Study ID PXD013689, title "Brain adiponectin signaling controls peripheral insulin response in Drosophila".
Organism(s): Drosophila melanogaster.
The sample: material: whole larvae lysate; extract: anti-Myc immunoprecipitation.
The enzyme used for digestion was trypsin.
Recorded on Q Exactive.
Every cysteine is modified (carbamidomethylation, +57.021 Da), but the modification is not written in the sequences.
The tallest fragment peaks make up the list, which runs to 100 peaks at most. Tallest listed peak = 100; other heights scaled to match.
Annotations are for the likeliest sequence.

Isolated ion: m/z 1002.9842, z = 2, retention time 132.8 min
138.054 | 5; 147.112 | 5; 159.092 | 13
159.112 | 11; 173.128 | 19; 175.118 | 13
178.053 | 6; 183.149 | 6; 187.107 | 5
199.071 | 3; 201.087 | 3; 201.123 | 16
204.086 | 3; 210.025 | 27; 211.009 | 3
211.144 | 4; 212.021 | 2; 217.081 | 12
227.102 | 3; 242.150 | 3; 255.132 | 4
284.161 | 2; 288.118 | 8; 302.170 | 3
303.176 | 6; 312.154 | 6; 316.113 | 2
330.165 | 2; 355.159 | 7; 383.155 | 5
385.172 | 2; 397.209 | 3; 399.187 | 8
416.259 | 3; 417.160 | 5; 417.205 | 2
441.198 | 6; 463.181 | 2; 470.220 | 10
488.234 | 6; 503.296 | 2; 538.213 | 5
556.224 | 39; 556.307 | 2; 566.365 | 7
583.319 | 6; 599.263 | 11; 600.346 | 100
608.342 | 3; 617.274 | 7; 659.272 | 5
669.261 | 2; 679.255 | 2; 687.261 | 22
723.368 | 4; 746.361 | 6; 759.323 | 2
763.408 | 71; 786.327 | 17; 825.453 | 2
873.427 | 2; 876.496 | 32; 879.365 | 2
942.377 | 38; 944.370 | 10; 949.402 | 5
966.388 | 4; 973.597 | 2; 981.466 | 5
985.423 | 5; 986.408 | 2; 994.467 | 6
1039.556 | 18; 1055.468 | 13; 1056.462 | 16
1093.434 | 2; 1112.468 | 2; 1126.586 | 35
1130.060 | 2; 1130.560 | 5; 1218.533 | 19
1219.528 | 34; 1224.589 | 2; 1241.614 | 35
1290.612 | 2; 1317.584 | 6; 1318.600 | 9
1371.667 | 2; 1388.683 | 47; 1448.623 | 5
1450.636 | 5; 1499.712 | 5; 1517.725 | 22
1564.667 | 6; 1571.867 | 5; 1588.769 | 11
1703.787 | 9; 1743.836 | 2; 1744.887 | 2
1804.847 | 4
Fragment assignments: y1 175.118 | y2 303.176 | y3 416.259 | y4 503.296 | y5 600.346 | y6 763.408 | y7 876.496 | y8 1039.556 | y9 1126.586 | y10 1241.614 | y11 1388.683 | y12 1517.725 | y13 1588.769 | y14 1703.787 | y15 1804.847 | b2 201.123 | b3 302.170 | b5 488.234 | b6 617.274 | b8 879.365 | y5-NH3 583.319 | y10-NH3 1224.589 | y11-NH3 1371.667 | y12-H2O 1499.712 | b3-H2O 284.161 | b4-H2O 399.187 | b5-H2O 470.220 | b6-H2O 599.263 | a2 173.128 | parent-NH3^2 994.467 | internal TD-H2O 199.071 | internal AE 201.087 | internal TD 217.081 | internal LQ 242.150 | internal TDA 288.118 | internal LTD-H2O 312.154 | internal DAE 316.113 | internal LTD 330.165 | internal TDAE 417.160 | internal DAEF 463.181
Putative peptide: SLTDAEFDSYIYPSLQR
Conf.: firm
Explained intensity: 55%
Backbone bonds with an ion: 15 of 16
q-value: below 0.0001
Protein: Lethal (3) 80Fj, isoform A (l(3)80Fj, Q7PLL6)
Order not fixed by the main ion series: S1-L2